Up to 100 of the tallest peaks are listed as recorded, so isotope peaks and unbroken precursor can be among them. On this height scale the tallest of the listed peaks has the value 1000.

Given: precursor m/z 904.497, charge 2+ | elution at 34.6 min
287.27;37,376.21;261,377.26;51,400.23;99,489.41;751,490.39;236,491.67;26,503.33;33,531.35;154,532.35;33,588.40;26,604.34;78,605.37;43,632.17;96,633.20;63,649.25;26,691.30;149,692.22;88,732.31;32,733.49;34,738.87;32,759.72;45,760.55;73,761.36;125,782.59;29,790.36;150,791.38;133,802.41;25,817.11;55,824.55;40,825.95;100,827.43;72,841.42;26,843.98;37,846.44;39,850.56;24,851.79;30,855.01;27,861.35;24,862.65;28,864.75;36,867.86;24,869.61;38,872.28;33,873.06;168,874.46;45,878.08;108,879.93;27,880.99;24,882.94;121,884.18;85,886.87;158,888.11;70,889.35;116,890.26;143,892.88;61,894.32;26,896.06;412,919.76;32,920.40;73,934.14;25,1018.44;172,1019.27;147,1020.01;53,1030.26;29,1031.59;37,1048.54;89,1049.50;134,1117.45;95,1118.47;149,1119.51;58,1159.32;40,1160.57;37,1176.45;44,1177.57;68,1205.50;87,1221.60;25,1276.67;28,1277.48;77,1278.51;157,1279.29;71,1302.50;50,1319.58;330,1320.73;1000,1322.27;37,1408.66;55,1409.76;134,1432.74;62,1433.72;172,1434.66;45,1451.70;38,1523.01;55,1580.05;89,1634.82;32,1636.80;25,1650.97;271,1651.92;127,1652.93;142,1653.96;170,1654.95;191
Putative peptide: (tmt)-GLMTQEEVSDIK(tmt) (almost certain)
Modifications: a TMT 6/10/11-plex tag on the N-terminus and a TMT 6/10/11-plex tag on K12; Intensity explained: 35%; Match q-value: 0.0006; Source protein: 2-oxoadipate dehydrogenase complex component E1 (Dhtkd1, A2ATU0); Position in protein: 471-482; Taxon: Mus musculus; Neutral mass: 1806.979 Da; Termini: one end was not made by the enzyme
What each peak is: 287.27 b1; 376.21 y1; 377.26 y1 isotope; 400.23 b2; 489.41 y2; 490.39 y2 isotope; 503.33 a3; 531.35 b3; 532.35 b3 isotope; 632.17 b4; 691.30 y4; 692.22 y4 isotope; 732.31 a5; 760.55 b5; 761.36 y11^2; 790.36 y5; 872.28 b6-NH3; 889.35 b6; 1018.44 b7; 1031.59 y7-NH3; 1048.54 y7; 1117.45 b8; 1277.48 y9; 1302.50 b10-NH3; 1319.58 b10; 1408.66 y10; 1432.74 b11

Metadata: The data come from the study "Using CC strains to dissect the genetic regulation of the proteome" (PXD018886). The sample analysed here came from Mus musculus. Liver proteomes from male and female mice of 58 Collaborative Cross inbred strains were profiled to study genetic and sex regulation of protein abundance and map protein QTLs. Samples were multiplexed in twelve TMT11plex sets with a pooled reference channel, each fractionated before LC-MS/MS. Conditions of this sample: material: liver; strain: Collaborative Cross inbred strains (mixed); mixed: 10 Collaborative Cross mice of both sexes plus pooled reference channel. Proteolytic enzyme: trypsin. The instrument in this experiment was Orbitrap Fusion Lumos; ions were fragmented by CID. Expect fragment mass errors of up to 0.5 m/z.